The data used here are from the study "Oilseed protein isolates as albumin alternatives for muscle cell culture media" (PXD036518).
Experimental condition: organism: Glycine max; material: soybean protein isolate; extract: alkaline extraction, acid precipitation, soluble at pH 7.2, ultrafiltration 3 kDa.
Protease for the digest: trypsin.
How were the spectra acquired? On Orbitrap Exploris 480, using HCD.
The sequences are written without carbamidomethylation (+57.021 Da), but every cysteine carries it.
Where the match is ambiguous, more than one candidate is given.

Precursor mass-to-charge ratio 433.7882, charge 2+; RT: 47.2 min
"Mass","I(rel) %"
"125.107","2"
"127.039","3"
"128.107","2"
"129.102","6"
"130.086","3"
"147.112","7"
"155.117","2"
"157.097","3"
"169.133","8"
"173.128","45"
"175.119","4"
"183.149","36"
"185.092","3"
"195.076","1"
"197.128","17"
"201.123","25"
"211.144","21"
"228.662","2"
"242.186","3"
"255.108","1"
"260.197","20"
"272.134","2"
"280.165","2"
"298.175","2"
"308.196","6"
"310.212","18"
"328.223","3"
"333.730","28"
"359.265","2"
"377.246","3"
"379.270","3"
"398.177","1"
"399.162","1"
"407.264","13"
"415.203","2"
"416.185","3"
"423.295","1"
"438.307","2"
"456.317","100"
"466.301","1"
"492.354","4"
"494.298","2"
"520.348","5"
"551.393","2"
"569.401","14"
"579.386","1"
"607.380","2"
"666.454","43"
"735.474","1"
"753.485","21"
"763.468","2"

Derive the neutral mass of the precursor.
865.562 Da, where the mass equals 2 times (m/z − 1.00728).

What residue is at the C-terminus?
Lysine, i.e. K.

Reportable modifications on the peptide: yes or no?
No reportable modification.

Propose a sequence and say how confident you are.
1. ISPLPVLK	0.99

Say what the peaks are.
mz,ion
129.102,y1-H2O+
130.086,y1-NH3+
147.112,y1+
157.097,internal-SP-CO
169.133,internal-PV-CO
173.128,a2+
183.149,internal-PL-CO
185.092,internal-SP
197.128,internal-PV
201.123,b2+
211.144,internal-PL
228.662,y4++
242.186,y2-H2O+
260.197,y2+
280.165,b3-H2O+
298.175,b3+
308.196,internal-PLP
310.212,internal-LPV
333.730,y6++
359.265,y3+
377.246,y7++
407.264,internal-PLPV
423.295,internal-LPVL
438.307,y4-H2O+
456.317,y4+
520.348,internal-PLPVL
569.401,y5+
579.386,a6+
607.380,b6+
666.454,y6+
735.474,y7-H2O+
753.485,y7+

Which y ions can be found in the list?
y1, y2, y3, y4, y5, y6 and y7.